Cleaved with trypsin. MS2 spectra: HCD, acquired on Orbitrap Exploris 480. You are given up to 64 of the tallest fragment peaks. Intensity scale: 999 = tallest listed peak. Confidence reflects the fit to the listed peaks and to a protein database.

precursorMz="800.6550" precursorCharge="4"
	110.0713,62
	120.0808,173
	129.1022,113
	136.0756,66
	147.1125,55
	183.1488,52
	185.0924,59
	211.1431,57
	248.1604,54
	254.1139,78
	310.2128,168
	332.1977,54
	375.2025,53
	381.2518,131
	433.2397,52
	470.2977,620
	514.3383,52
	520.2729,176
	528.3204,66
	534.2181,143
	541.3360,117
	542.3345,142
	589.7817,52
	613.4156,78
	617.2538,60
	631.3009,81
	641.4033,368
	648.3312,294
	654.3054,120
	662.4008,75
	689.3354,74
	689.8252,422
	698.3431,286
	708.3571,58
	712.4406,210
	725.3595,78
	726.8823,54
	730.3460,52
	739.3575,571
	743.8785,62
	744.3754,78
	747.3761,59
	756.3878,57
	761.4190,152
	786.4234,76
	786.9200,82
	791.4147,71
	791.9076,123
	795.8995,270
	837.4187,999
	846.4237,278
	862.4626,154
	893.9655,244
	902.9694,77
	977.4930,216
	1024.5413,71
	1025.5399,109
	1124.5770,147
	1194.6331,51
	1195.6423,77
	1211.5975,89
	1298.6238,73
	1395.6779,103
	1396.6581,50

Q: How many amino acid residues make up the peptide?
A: 29 amino acid residues.

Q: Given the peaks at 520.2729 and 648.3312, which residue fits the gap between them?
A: For a gap of 128.0583, the match is glutamine (Q), with residue mass 128.0586.

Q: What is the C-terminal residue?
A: That is lysine (K).

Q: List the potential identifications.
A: NFIHTGEELHEAVITIPSSFDTIQSNATK (0.99)

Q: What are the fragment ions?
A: 110.0713 imm H; 120.0808 imm F; 129.1022 y1-H2O; 147.1125 y1; 183.1488 internal IP-CO; 185.0924 internal PS; 211.1431 internal IP; 248.1604 y2; 375.2025 b3; 433.2397 y4; 520.2729 y5; 534.2181 internal PSSFD; 589.7817 b10^2; 631.3009 y6-NH3; 648.3312 y6; 654.3054 b11^2; 689.3354 y13-H2O^2; 689.8252 b12^2; 698.3431 y13^2; 730.3460 b13-H2O^2; 739.3575 b13^2; 761.4190 y7; 795.8995 b14^2; 837.4187 b15-H2O^2; 846.4237 b15^2; 862.4626 y8; 893.9655 b16-H2O^2; 902.9694 b16^2; 977.4930 y9; 1211.5975 y11; 1298.6238 y12; 1395.6779 y13

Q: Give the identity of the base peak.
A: Assignment for m/z 837.4187: b15-H2O^2, i.e. the first 15 residues (NFIHTGEELHEAVIT), charge 2+ after loss of water.

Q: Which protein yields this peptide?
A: Heat shock protein 70 (Celly_2124, F0REX0, Cellulophaga lytica), residues 104 to 132.

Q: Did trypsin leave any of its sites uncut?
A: No missed cleavages.